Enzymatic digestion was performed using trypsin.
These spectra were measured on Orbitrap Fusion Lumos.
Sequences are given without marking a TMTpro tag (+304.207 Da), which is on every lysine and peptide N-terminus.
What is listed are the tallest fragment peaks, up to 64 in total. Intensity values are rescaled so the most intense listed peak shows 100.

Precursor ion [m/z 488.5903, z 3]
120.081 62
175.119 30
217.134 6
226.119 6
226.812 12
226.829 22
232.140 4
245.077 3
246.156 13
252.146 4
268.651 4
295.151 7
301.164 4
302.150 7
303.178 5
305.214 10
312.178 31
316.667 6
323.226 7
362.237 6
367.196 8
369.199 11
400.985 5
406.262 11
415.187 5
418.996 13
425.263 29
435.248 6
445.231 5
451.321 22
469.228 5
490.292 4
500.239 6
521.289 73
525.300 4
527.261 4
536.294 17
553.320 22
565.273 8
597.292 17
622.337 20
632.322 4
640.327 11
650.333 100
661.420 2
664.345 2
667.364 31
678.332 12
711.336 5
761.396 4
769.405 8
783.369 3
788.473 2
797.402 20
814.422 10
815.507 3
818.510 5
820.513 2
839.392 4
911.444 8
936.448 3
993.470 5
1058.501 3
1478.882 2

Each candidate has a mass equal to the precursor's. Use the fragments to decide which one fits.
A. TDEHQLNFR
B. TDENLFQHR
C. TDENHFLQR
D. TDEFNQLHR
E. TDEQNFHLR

D, sequence TDEFNQLHR. Counting the matched b and y ions gives 6 for A, 7 for B, 7 for C, 11 for D and 7 for E.

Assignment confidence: 0.99
Fragment assignments:
175.119	y1
312.178	y2
425.263	y3
553.320	y4
667.364	y5
1058.501	y8
406.262	b1
521.289	b2
650.333	b3
797.402	b4
911.444	b5
295.151	y2-NH3
536.294	y4-NH3
268.651	y4-NH3^2
632.322	b3-H2O
622.337	a3
769.405	a4
245.077	internal DE
120.081	imm. F
305.214	whole tag